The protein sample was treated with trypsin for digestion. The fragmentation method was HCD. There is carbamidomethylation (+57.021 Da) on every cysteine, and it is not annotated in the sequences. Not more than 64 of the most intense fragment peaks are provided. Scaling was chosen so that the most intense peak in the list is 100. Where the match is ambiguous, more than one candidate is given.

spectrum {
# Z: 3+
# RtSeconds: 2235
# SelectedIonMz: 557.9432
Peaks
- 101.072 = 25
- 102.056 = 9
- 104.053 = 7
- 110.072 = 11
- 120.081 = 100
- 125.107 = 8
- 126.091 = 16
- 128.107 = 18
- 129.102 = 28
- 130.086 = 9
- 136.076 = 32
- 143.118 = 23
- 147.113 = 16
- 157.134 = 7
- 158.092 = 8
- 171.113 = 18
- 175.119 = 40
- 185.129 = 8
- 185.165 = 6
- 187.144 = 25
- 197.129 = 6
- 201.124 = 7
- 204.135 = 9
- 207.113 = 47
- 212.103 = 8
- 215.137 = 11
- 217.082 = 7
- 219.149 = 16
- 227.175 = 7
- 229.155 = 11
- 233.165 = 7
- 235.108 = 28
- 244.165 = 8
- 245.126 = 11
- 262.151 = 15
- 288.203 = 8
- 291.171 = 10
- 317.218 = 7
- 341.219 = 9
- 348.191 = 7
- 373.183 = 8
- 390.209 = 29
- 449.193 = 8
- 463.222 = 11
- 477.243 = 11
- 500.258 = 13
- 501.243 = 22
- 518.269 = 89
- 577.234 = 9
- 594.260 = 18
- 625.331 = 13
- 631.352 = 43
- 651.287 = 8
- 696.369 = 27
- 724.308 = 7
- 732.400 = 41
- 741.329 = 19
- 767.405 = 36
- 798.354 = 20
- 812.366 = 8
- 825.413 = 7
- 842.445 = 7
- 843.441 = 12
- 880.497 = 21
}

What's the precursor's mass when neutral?
1670.808 Da, which is the difference m/z − 1.00728 multiplied by 3.

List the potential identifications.
[+42.0106]-KYEMFAQTLQQSR (99%)

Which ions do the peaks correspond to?
101.07 → Q immonium
102.06 → E immonium
104.05 → M immonium
120.08 → F immonium
136.08 → Y immonium
143.12 → a1
158.09 → y1-17
171.11 → b1
175.12 → y1
187.14 → int. TL-28
197.13 → int. TL-18
215.14 → int. TL
245.13 → y2-17
262.15 → y2
373.18 → y3-17
390.21 → y3
463.22 → b3
500.26 → y4-18
501.24 → y4-17
518.27 → y4
577.23 → b4-17
594.26 → b4
631.35 → y5
724.31 → b5-17
732.40 → y6
741.33 → b5
812.37 → b6
842.45 → y7-18
843.44 → y7-17

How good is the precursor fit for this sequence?
The theoretical m/z is 557.9435, which gives an error of -0.5 ppm.

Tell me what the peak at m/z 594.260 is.
You are looking at b4 at m/z 594.260, which corresponds to the first 4 residues (KYEM), charge 1+.

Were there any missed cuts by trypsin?
Yes; the enzyme missed 1, after K1.

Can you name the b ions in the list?
b1, b3, b4, b5 and b6.